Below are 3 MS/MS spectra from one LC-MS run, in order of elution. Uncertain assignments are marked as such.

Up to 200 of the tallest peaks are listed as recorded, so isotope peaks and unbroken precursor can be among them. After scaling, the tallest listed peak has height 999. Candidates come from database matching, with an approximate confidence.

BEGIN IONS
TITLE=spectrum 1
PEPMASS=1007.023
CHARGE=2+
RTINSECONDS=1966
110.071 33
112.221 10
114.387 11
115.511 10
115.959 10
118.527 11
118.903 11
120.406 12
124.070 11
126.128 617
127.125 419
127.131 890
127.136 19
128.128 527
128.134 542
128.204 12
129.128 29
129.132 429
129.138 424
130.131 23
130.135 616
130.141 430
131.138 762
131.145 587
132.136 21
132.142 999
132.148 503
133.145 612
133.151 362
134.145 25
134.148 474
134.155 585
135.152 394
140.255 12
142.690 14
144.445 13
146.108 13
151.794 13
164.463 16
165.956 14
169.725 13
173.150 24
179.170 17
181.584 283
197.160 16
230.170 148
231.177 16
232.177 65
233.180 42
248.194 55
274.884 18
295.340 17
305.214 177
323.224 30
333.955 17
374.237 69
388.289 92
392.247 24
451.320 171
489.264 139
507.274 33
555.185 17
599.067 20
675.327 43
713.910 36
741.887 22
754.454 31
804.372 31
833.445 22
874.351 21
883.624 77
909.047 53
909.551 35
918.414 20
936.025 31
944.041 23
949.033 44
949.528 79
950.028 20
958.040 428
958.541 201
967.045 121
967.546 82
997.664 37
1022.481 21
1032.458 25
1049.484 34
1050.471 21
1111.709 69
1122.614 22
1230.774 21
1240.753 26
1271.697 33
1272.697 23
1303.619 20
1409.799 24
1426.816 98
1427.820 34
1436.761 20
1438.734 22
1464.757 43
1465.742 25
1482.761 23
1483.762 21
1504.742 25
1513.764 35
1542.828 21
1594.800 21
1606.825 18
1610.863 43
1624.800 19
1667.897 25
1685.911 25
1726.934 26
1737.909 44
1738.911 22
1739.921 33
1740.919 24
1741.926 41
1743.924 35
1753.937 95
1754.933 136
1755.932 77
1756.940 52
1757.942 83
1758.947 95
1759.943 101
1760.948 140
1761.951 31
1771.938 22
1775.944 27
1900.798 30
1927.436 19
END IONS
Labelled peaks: y1 (451.32) | y2 (883.62) | y3 (997.66) | y4 (1111.71) | y5 (1240.75) | y7 (1426.82) | y7 2+ (713.91) | y7-NH3 (1409.80) | b2-H3PO4 (489.26) | b4-H3PO4 (675.33) | b5-H3PO4 (804.37) | b6-H3PO4 (918.41) | b7-H3PO4 (1032.46) | b8-H3PO4 (1464.76) | precursor-H3PO4 2+ (958.04) | cleaved tag (305.21) | tag reporter (126.13) | tag reporter (127.13) | tag reporter (127.13) | tag reporter (127.14) | tag reporter (128.13) | tag reporter (128.13) | tag reporter (129.13) | tag reporter (129.13) | tag reporter (129.14) | tag reporter (130.13) | tag reporter (130.14) | tag reporter (130.14) | tag reporter (131.14) | tag reporter (131.15) | tag reporter (132.14) | tag reporter (132.14) | tag reporter (132.15) | tag reporter (133.15) | tag reporter (133.15) | tag reporter (134.15) | tag reporter (134.15) | tag reporter (134.16) | tag reporter (135.15) | precursor-H3PO4 2+ M+1 (958.54) | y7 M+1 (1427.82)
Candidates:
1) [TMTpro]-S[Phospho]DGEENNK[TMTpro]K[TMTpro]	0.85
Molecular formula: C63[13C]21H141N16[15N]6O31P
Explained intensity: 77%
Cleavages seen: 6 of 8
Protein match: WD repeat-containing protein, putative (PF3D7_1126500, Q8II99)
Neutral mass: 2012.031 Da

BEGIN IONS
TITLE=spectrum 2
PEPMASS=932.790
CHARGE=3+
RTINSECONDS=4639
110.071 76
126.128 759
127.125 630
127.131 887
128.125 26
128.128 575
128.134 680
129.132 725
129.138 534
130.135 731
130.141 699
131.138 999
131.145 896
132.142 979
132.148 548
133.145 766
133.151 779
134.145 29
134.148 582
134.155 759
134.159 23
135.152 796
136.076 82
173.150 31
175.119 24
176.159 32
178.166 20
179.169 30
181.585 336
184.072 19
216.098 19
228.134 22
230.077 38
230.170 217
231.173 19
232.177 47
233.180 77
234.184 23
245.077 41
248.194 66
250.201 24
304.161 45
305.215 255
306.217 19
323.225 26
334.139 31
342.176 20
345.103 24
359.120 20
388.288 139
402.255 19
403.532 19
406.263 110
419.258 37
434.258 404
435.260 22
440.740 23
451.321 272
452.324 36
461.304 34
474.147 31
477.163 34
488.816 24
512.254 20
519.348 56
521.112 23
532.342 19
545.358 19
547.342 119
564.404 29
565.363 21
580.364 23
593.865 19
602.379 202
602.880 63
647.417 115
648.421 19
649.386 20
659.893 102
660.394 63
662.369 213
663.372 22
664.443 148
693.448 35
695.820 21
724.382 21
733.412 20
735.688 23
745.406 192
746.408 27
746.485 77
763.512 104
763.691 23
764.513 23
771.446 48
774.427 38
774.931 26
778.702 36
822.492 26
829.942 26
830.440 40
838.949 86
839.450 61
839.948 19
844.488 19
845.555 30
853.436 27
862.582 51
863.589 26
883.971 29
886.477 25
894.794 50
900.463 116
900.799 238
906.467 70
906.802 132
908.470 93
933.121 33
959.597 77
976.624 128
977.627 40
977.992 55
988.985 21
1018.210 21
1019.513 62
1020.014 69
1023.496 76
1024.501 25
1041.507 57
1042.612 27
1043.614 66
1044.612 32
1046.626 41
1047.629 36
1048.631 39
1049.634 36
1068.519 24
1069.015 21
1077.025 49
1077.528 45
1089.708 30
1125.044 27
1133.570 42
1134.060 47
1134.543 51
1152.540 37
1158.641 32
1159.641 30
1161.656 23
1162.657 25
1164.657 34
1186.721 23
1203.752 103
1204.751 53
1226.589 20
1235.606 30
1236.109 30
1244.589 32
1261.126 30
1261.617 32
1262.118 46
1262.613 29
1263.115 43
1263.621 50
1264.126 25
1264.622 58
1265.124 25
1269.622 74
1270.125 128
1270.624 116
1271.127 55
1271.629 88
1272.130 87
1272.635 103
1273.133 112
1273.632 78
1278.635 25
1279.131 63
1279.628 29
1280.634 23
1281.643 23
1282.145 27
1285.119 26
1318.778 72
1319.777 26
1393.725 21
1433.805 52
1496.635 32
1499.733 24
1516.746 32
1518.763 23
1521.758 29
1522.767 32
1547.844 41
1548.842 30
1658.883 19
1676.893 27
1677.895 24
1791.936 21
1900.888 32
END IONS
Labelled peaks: y1 (451.32) | y2 (564.40) | y6 (1048.63) | y7 (1162.66) | y8 (1318.78) | y8 2+ (659.89) | y9 (1433.81) | y11 (1676.89) | y11 2+ (838.95) | y11-H2O (1658.88) | y11-H2O 2+ (829.94) | y11-NH3 2+ (830.44) | imm. H (110.07) | tag reporter (126.13) | tag reporter (127.13) | tag reporter (127.13) | tag reporter (128.13) | tag reporter (128.13) | tag reporter (128.13) | tag reporter (129.13) | tag reporter (129.14) | tag reporter (130.14) | tag reporter (130.14) | tag reporter (131.14) | tag reporter (131.15) | tag reporter (132.14) | tag reporter (132.15) | tag reporter (133.15) | tag reporter (133.15) | tag reporter (134.15) | tag reporter (134.15) | tag reporter (134.16) | tag reporter (134.16) | tag reporter (135.15) | y1 M+1 (452.32) | y8 2+ M+1 (660.39) | y11 2+ M+1 (839.45) | y11 2+ M+2 (839.95) | y6 M+1 (1049.63) | y8 M+1 (1319.78) | y11 M+1 (1677.90)
Candidates:
1) [TMTpro]-FGSS[Phospho]DIENEDRNM[Oxidation]LSHLK[TMTpro]	0.40
2) [TMTpro]-FGS[Phospho]SDIENEDRNM[Oxidation]LSHLK[TMTpro]	0.15
Neutral mass: 2795.348 Da

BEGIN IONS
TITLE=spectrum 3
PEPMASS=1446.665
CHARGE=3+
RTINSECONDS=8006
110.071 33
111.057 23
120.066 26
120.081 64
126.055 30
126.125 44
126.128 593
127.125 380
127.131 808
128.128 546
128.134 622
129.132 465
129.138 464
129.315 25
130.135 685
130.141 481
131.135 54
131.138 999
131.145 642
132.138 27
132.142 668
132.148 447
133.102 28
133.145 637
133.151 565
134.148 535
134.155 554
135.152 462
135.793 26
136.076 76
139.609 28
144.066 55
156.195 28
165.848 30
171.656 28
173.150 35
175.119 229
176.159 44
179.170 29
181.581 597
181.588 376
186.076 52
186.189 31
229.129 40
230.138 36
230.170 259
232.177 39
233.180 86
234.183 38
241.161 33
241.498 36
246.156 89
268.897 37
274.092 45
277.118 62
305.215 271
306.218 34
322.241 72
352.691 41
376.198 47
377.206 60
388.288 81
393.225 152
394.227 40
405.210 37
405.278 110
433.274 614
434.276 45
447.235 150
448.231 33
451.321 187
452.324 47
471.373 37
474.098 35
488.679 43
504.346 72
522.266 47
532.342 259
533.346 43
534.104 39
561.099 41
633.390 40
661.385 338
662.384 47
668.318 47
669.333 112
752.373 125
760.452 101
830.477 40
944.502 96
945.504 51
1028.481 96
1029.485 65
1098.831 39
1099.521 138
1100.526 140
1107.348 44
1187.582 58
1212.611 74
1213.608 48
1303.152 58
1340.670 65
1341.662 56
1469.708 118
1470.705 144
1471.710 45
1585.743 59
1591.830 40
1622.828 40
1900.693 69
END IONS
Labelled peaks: -
Candidates: no confident match
Neutral mass: 4336.973 Da

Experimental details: The analysed material came from Plasmodium falciparum 3D7. The sample: strain: 3D7; material: schizonts; treatment: compound 2 for 2 h then washout for 15 min; extract: phosphopeptides (SMOAC TiO2 and Fe-NTA), high pH reversed-phase fraction; tmt mix: PKG-GFP control, pkg T695A and pkg T695E lines (rapamycin treated), 3 biological x 2 technical replicates; fraction: 4. Peptides were generated by digestion with trypsin. Instrument: Orbitrap Eclipse; fragmentation: HCD.